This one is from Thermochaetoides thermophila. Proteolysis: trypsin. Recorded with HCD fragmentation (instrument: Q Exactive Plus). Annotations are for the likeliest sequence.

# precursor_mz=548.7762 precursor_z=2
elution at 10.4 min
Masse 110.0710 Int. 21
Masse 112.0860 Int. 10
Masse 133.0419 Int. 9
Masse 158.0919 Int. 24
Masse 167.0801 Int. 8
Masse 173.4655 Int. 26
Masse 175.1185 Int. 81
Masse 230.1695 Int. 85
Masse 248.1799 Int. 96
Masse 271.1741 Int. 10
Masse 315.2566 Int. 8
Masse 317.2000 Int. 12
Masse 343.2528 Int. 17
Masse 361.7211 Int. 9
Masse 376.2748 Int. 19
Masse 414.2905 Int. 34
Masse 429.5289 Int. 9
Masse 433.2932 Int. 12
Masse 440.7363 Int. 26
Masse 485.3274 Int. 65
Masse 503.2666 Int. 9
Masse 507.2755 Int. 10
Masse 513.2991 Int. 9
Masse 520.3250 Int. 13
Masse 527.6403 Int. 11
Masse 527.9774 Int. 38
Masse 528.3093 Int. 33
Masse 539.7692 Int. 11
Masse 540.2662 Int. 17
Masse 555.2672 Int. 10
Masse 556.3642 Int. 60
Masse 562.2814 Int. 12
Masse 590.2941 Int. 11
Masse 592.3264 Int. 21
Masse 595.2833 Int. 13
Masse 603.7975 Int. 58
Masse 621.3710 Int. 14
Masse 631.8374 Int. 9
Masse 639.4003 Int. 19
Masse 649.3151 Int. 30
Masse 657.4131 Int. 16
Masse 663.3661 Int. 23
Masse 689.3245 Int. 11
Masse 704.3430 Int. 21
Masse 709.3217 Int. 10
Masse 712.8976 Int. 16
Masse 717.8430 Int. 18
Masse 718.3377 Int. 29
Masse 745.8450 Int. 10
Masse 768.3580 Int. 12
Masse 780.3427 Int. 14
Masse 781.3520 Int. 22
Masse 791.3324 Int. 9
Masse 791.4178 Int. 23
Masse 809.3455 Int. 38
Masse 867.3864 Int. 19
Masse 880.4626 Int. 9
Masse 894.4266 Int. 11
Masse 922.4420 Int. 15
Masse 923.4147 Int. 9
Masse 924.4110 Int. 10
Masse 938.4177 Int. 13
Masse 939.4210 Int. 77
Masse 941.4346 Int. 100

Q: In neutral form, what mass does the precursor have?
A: 1095.538 Da, from (m/z − 1.00728) × 2.

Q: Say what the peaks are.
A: 175.12 (y(1) +R); 780.34 (y(6)); 317.20 (b(1) +(+229.16)-S); 562.28 (b(3) +MN); 649.32 (b(4) +S); 809.35 (b(5) +C(+57.02)); 922.44 (b(6) +I); 158.09 (y(1)-NH3); 271.17 (y(2)-NH3); 791.33 (b(5)-H2O); 781.35 (a(5)); 539.77 (prec-H2O++); 540.27 (prec-NH3++); 112.09 (imm(R-NH3)); 133.04 (imm(C(cam))); 230.17 (tag ion)

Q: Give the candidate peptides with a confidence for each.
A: (+229.16)-SMNSC(+57.02)IR
ID confidence: 0.99